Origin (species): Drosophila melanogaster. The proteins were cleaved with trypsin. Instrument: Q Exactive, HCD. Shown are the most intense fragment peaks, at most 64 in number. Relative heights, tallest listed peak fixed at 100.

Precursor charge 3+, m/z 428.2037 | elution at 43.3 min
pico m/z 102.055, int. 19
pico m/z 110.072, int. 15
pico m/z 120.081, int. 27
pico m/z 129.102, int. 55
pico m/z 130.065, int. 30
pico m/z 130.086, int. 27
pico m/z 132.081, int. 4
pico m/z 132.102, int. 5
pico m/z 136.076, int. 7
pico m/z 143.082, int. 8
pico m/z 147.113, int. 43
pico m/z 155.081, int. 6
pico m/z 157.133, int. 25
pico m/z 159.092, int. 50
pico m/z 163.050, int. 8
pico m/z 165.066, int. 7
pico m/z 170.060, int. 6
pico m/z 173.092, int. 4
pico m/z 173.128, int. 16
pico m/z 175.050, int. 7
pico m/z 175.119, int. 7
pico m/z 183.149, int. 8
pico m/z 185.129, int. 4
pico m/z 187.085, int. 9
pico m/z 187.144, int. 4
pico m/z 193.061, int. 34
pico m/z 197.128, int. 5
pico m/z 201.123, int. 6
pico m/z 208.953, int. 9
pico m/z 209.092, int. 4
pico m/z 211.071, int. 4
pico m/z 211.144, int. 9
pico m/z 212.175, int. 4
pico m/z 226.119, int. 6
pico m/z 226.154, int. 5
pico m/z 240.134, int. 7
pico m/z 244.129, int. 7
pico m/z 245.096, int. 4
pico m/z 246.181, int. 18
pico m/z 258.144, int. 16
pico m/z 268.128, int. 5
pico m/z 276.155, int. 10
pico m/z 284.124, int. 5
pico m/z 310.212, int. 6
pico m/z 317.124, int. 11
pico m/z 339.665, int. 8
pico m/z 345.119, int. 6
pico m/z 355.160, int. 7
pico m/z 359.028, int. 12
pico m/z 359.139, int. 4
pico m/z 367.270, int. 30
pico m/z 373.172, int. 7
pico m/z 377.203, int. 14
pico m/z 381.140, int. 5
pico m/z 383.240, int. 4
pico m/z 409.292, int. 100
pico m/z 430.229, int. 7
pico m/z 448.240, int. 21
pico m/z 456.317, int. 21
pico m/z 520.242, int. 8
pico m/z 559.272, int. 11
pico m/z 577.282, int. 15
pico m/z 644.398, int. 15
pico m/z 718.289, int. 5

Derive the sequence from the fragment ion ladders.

The precursor m/z of 428.2037 at charge 3+ translates to a neutral mass of 1281.589 Da.

Take water plus a proton (19.018) as the start and read the y series from the C-terminus:
y1 147.113: +128.095 = K
y2 276.155: +129.042 = E
y3 377.203: +101.048 = T
y4 448.240: +71.037 = A
y5 577.282: +129.042 = E
What is left from the last y ion to MH+: 705.31 = an unassigned stretch

In the b series, reading runs from the N-terminus and begins at a proton (1.007):
b2 244.129: +243.122 = tentatively D + K, or R + S, order unknown
b3 373.172: +129.043 = E
b4 520.242: +147.070 = F

Joining the ladders at b 520.242 and y 577.282: 186.08 = W

Combined: [gap 243.122]EFWEATEK. These steps give only the mass of each gap.

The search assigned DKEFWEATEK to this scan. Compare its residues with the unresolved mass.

DK weighs 243.122, for the gap of 243.122.
The whole peptide comes to 1281.588 Da, against 1281.589 measured.

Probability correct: 99%
Matched peaks: {"immonium E": 102.055, "immonium F": 120.081, "y1-H2O": 129.102, "y1-NH3": 130.086, "y1": 147.113, "immonium W": 159.092, "b2-H2O": 226.119, "b2": 244.129, "y2-H2O": 258.144, "y2": 276.155, "b3-H2O": 355.160, "b3": 373.172, "y3": 377.203, "y4-H2O": 430.229, "y4": 448.240, "b4": 520.242, "y5-H2O": 559.272, "y5": 577.282}